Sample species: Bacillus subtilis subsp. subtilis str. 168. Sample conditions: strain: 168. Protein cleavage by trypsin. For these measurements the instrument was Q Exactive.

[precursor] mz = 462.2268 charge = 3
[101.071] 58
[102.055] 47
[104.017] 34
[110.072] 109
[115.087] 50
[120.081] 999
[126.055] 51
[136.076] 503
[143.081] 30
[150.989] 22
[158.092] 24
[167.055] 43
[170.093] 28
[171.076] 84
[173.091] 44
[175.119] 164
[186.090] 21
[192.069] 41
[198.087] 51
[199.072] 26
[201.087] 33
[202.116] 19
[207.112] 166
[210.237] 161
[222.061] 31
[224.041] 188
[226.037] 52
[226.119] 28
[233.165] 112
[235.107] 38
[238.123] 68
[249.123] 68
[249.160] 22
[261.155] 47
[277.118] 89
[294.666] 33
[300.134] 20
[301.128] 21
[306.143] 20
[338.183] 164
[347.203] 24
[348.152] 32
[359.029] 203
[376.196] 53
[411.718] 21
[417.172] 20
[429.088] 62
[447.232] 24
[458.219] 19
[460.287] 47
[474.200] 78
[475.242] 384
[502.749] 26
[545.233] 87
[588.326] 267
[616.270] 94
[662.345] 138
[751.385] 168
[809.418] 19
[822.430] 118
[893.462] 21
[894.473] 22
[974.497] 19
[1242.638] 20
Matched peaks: 175.119: y1, 338.183: y2, 475.242: y3, 238.123: y3^2+, 588.326: y4, 294.666: y4^2+, 751.385: y5, 376.196: y5^2+, 822.430: y6, 411.718: y6^2+, 893.462: y7, 447.232: y7^2+, 158.092: y1-NH3, 458.219: y3-NH3, 502.749: y8-H2O^2+, 198.087: b2-H2O, 199.072: b2-NH3, 474.200: b4-H2O, 545.233: b5-H2O, 616.270: b6-H2O, 101.071: a1, 115.087: internal-AA-CO, 143.081: internal-AA, 173.091: internal-EA-CO, 201.087: internal-EA, 207.112: internal-SF-CO, 235.107: internal-SF, 249.123: internal-FE-CO, 277.118: internal-FE, 301.128: internal-HY, 306.143: internal-AAY, 348.152: internal-FEA, 102.055: imm(E), 110.072: imm(H), 120.081: imm(F), 136.076: imm(Y), 894.473: y7 M+1
Peptide candidates:
* QSFEAAYLHYR	99%
Modifications: none
Calculated mass: 1383.6571 Da
Explained intensity: 73%
Cleavages seen: 7 of 10
Protein: TPR repeat-containing protein YpiA (ypiA, P54389)
Taxon: Bacillus subtilis
Residues whose order the peaks leave open: Q1-E4